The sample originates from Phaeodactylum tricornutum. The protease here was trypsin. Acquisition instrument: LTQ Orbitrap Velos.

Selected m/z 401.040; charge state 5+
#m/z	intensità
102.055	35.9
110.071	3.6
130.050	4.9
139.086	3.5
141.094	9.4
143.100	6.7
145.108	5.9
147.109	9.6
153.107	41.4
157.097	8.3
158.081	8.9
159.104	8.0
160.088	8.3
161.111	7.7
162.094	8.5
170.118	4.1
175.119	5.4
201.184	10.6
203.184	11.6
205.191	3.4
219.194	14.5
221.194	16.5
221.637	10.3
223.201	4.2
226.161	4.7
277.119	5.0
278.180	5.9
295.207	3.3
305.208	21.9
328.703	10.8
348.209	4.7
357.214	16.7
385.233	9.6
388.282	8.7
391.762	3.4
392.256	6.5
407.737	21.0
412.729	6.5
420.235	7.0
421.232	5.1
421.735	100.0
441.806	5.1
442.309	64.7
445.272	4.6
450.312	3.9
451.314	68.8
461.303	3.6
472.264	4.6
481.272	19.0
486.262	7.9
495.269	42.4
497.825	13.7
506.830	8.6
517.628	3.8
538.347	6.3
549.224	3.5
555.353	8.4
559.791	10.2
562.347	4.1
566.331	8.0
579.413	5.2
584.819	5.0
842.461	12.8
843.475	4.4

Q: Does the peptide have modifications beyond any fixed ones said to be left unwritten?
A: Yes. Reportable: an iTRAQ 8-plex tag on the N-terminus, an iTRAQ 8-plex tag on K8 and an iTRAQ 8-plex tag on K9.

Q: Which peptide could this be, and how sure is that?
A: (+304.21)-HLTGEFEK(+304.21)K(+304.21) (confidence 99%)

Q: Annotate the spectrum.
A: 102.055: immonium E, 110.071: immonium H, 221.637: b1++, 226.161: y1++, 277.119: int. EF, 278.180: b2++, 295.207: y2+++, 305.208: tag ion, 328.703: b3++, 348.209: b4-H2O++, 357.214: b4++, 412.729: b5-H2O++, 421.735: b5++, 442.309: y2++, 451.314: y1, 486.262: b6-H2O++, 495.269: b6++, 497.825: y3-H2O++, 506.830: y3++, 517.628: b8+++, 555.353: b2, 559.791: b7++, 562.347: int. EK(+304.21), 842.461: b5

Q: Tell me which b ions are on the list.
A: b1, b2, b3, b4, b5, b6, b7 and b8.

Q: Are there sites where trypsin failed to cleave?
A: The missed-cleavage count is 1, with no cut after K8.

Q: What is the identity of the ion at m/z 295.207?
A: m/z 295.207, ion y2+++, the last 2 residues (KK), charge 3+.